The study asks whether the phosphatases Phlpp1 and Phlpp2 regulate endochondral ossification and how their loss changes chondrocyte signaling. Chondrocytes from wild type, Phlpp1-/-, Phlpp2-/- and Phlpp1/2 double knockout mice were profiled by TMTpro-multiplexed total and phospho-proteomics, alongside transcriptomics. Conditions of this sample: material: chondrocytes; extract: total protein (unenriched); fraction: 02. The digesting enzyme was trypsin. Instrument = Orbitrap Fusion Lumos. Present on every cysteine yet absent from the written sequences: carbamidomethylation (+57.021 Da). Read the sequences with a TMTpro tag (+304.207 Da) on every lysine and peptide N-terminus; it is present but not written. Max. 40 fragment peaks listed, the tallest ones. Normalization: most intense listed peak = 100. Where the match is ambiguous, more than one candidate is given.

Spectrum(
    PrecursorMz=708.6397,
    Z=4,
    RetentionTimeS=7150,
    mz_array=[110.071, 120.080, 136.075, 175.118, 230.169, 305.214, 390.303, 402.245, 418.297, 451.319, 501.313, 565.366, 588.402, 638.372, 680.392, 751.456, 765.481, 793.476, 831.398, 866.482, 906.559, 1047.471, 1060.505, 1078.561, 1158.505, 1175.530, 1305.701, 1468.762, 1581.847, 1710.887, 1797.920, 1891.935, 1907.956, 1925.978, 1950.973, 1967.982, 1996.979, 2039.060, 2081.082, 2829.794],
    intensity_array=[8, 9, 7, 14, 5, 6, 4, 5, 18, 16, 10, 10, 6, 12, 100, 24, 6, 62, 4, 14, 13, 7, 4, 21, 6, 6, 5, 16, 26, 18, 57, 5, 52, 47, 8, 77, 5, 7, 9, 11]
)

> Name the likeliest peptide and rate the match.
1. LFDLIQSELYARPDDIHVNIR | 99%

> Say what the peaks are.
110.07,imm(H)
120.08,imm(F)
136.08,imm(Y)
175.12,y1
305.21,intact tag
390.30,a1
402.25,y3
418.30,b1
501.31,y4
565.37,b2
638.37,y5
680.39,b3
751.46,y6
765.48,a4
793.48,b4
866.48,y7
906.56,b5
1078.56,y9
1305.70,y11
1468.76,y12
1581.85,y13
1710.89,y14
1797.92,y15
1907.96,y16-18
1925.98,y16
2039.06,y17
2081.08,b15

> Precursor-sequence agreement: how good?
The deviation from the calculated m/z of 708.6398 is -0.2 ppm.

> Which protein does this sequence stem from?
E3 SUMO-protein ligase RanBP2 (Ranbp2, Q9ERU9), residues 150 to 170.

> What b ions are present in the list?
b1, b2, b3, b4, b5 and b15.